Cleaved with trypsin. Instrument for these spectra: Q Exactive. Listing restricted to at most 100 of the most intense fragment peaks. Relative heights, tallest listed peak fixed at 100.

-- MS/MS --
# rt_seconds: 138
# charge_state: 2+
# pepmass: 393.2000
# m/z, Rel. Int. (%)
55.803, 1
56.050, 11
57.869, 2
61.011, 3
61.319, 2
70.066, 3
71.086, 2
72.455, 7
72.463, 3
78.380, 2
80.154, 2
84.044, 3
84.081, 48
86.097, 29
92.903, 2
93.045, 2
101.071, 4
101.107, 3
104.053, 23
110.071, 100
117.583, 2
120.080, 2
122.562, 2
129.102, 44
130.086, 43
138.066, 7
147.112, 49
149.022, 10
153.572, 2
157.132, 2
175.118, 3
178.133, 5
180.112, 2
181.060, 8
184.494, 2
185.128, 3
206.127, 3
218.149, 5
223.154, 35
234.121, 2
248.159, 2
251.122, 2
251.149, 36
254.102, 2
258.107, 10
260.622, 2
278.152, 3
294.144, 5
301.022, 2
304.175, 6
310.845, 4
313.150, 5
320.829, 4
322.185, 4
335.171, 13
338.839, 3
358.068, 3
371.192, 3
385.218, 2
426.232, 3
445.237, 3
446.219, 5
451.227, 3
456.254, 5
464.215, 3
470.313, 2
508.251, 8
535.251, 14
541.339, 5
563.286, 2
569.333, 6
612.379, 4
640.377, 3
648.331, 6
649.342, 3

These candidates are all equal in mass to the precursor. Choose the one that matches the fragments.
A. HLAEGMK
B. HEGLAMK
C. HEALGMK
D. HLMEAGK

HLAEGMK, choice A.

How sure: 0.99
Matched peaks: y1 at 147.112, y2 at 278.152, y3 at 335.171, y4 at 464.215, y5 at 535.251, y6 at 648.331, b2 at 251.149, b3 at 322.185, b4 at 451.227, b5 at 508.251, y1-H2O at 129.102, y1-NH3 at 130.086, b3-H2O at 304.175, a2 at 223.154, internal-LA-CO at 157.132, internal-LA at 185.128, internal-AEG at 258.107, internal-LAEG at 371.192, imm E-H2O at 84.044, imm K-NH3 at 84.081, imm L/I at 86.097, imm K at 101.107, imm M at 104.053, imm H at 110.071